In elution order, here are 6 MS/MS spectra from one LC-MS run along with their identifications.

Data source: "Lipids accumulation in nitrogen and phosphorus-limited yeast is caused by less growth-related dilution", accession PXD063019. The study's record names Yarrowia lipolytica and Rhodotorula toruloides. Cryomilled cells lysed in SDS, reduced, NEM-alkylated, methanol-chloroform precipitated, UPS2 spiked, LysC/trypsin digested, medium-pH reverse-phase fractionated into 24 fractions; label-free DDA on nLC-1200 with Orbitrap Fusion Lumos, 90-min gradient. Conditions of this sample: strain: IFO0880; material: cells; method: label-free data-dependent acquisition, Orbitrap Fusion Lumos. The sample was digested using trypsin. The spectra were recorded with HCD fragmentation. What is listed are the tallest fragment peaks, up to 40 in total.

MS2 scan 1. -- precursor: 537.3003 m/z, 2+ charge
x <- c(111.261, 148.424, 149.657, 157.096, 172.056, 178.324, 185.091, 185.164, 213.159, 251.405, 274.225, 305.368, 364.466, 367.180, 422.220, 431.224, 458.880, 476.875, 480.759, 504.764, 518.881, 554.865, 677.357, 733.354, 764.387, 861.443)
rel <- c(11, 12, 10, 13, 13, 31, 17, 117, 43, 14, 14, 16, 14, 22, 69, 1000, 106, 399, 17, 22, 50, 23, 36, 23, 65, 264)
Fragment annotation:
mz,ion
677.357,y6+
764.387,y7+ +S
861.443,y8+ +P
431.224,y8++
480.759,y9++ +V
213.159,b2+ +LV
422.220,y8-H2O++
185.164,a2+
157.096,internal PS-CO
185.091,internal PS
Sequence: LVPSGTSERK - fairly high, 90%
PTMs: none
Protein match: Uncharacterized protein (FGENESH: predicted gene_17.113, A0A0K3CP54)
Observed mass: 1072.586 Da

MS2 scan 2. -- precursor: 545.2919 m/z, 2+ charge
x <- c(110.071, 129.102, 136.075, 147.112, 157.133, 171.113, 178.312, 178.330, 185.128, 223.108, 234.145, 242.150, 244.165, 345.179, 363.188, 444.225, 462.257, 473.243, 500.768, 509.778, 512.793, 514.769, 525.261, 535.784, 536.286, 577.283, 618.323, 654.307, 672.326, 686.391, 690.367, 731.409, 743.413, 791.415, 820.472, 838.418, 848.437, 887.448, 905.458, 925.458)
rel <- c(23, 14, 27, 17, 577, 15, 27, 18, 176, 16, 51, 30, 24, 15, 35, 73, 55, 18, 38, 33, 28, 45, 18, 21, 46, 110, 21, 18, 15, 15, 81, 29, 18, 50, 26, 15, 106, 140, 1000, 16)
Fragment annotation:
mz,ion
147.112,y1+ +K
234.145,y2+ +S
363.188,y3+ +E
462.257,y4+ +V
577.283,y5+ +D
690.367,y6+ +I
791.415,y7+ +T
848.437,y8+ +G
905.458,y9+ +G
509.778,y10++ +L
185.128,b2+ +AL
242.150,b3+ +G
129.102,y1-H2O+
345.179,y3-H2O+
887.448,y9-H2O+
444.225,y9-H2O++
500.768,y10-H2O++
925.458,b10-H2O+
157.133,a2+
536.286,p-H2O++
171.113,internal LG
Sequence: ALGGTIDVESK - high, 99%
PTMs: none
Observed mass: 1088.569 Da

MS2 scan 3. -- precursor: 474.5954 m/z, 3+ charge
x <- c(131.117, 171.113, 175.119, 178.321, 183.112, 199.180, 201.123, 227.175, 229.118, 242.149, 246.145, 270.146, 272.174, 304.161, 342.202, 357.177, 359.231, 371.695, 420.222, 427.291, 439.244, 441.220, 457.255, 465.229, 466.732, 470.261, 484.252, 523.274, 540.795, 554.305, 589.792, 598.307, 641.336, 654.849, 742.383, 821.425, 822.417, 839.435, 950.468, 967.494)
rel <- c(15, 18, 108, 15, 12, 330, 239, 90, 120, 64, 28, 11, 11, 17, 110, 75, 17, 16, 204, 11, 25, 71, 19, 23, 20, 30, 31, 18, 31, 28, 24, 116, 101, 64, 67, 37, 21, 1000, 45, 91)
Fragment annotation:
mz,ion
175.119,y1+ +R
304.161,y2+ +E
441.220,y3+ +H
554.305,y4+ +I
641.336,y5+ +S
742.383,y6+ +T
371.695,y6++
839.435,y7+ +P
420.222,y7++
967.494,y8+ +Q
484.252,y8++
540.795,y9++ +I
598.307,y10++ +D
654.849,y11++ +L
227.175,b2+ +IL
342.202,b3+ +D
821.425,y7-H2O+
822.417,y7-NH3+
950.468,y8-NH3+
589.792,y10-NH3++
199.180,a2+
183.112,internal SI-H2O
201.123,internal SI
229.118,internal LD
242.149,internal IQ
357.177,internal DIQ
470.261,internal LDIQ
Sequence: ILDIQPTSIHER - high, 99%
PTMs: none
Observed mass: 1420.764 Da

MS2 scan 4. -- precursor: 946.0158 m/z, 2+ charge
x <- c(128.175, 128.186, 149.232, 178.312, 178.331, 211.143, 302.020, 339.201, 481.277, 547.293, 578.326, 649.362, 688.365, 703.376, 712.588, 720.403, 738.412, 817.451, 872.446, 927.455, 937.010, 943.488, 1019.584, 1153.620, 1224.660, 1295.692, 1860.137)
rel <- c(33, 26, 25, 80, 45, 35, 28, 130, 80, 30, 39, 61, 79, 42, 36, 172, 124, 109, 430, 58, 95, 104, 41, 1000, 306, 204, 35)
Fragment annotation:
mz,ion
688.365,y8+
872.446,y10+ +PS
943.488,y11+ +A
1153.620,y13+ +PL
1224.660,y14+ +A
1295.692,y15+ +A
817.451,y18++ +PLQ
738.412,b8+
1019.584,b11+ +PLA
703.376,y16-H2O++
578.326,b6-H2O+
649.362,b7-H2O+
720.403,b8-H2O+
937.010,p-H2O++
211.143,internal PL
339.201,internal PLQ
481.277,internal PLQAA
Sequence: VGTPLQAAPLAPSPASSAGAK - fairly high, 90%
PTMs: none
Observed mass: 1890.017 Da

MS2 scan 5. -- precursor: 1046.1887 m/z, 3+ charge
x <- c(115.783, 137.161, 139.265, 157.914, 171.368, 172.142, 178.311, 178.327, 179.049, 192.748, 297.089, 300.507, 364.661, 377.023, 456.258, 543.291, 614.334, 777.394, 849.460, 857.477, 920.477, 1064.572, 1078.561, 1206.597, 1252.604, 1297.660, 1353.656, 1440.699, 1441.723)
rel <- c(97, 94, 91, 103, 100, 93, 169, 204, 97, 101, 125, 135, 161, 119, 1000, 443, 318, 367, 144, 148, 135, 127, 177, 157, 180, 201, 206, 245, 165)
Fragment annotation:
mz,ion
456.258,y4+
543.291,y5+ +S
614.334,y6+ +A
777.394,y7+ +Y
1078.561,y10+ +STL
1252.604,y12+ +SS
1353.656,y13+ +T
1440.699,y14+ +S
1297.660,b12+
1064.572,b10-H2O+
Sequence: EQTALFAHLASQTANLSTSSSTLYASPPSR - fairly high, 90%
PTMs: none
Observed mass: 3135.544 Da

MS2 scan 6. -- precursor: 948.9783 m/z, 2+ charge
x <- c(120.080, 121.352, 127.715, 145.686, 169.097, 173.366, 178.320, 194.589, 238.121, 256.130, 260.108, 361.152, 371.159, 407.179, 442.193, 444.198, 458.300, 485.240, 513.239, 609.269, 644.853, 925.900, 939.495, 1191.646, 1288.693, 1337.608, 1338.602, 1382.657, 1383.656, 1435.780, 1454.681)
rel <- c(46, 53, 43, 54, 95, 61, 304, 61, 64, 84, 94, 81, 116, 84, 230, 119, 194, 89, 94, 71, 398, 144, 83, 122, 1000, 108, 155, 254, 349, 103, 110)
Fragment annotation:
mz,ion
1191.646,y12+
1288.693,y13+ +P
644.853,y13++
1435.780,y14+ +F
260.108,b2+ +MQ
361.152,b3+ +T
609.269,b5+ +TF
444.198,b4-H2O+
120.080,Imm-F
Sequence: MQTTFPPFATSAVSGLNK - fairly high, 90%
PTMs: none
Observed mass: 1895.942 Da